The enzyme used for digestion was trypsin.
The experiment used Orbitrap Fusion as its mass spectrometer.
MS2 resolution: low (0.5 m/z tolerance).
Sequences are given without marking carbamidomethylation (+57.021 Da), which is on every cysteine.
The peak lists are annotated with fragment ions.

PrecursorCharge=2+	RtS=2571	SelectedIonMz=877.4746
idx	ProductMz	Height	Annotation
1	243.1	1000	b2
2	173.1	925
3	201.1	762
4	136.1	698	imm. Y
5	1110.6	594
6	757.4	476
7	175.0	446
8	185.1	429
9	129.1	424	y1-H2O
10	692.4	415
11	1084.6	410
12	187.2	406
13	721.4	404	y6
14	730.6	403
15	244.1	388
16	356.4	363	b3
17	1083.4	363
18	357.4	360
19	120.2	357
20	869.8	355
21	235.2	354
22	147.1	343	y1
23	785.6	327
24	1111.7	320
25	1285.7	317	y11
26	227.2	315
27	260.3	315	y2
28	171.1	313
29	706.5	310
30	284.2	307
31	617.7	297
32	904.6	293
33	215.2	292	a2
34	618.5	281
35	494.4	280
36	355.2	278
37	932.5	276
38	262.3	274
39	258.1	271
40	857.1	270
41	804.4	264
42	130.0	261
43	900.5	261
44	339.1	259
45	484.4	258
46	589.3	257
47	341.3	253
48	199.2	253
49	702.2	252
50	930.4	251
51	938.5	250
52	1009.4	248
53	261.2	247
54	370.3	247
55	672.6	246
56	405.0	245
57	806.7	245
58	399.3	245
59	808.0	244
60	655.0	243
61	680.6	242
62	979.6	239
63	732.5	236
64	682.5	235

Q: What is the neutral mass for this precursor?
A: Result 1752.935 Da; calc: (m/z − 1.00728) × 2.

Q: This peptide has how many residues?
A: Peptide length = 15 residues.

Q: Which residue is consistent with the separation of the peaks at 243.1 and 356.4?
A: Subtraction gives 113.3, which matches the residue mass of leucine or isoleucine (L/I) (113.1).

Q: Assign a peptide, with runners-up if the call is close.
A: IELLSSYQVNSLM(ox)LK [99%]

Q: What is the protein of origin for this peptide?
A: Ornithine carbamoyltransferase (argI, P57449), residues 248 to 262.

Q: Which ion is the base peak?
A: m/z 243.1 = b2; the first 2 residues (IE), charge 1+.

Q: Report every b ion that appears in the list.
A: b2 and b3.